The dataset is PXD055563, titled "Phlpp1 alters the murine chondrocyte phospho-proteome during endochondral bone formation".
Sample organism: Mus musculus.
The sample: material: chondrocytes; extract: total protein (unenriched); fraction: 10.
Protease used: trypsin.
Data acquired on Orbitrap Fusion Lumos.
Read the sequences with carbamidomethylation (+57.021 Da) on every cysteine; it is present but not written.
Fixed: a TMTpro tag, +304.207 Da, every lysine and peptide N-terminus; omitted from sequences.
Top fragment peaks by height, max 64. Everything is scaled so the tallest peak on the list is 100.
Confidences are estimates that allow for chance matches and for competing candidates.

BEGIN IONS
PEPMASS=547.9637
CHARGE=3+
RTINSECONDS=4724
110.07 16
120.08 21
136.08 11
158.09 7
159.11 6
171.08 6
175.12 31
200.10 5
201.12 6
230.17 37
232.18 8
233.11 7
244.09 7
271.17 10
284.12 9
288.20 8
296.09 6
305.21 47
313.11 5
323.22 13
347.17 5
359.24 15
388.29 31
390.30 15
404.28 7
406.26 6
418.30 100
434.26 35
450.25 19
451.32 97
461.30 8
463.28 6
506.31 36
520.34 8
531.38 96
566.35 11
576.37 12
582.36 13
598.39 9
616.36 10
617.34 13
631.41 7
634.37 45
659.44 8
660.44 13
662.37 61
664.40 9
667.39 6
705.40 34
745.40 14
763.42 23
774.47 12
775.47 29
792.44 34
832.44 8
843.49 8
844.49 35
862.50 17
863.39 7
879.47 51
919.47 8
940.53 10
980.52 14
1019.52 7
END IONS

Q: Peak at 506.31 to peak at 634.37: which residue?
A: The step is 128.06; glutamine (Q) has residue mass 128.06 and matches it.

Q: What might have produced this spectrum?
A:
* EDITSSAQFALR (confidence 0.99)

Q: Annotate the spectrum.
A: imm(F) 120.08, y1-NH3 158.09, y1 175.12, y2-NH3 271.17, y2 288.20, whole tag 305.21, internal AQF 347.17, y3 359.24, a1 406.26, b1 434.26, y4 506.31, y5-NH3 617.34, y5 634.37, b3 662.37, y6 705.40, b4-H2O 745.40, b4 763.42, y7 792.44, b5-H2O 832.44, y8 879.47, b6-H2O 919.47, y9 980.52

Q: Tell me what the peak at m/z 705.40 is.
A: For m/z 705.40, the assignment is y6: the last 6 residues (AQFALR), charge 1+.

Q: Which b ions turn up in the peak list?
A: b1, b3 and b4.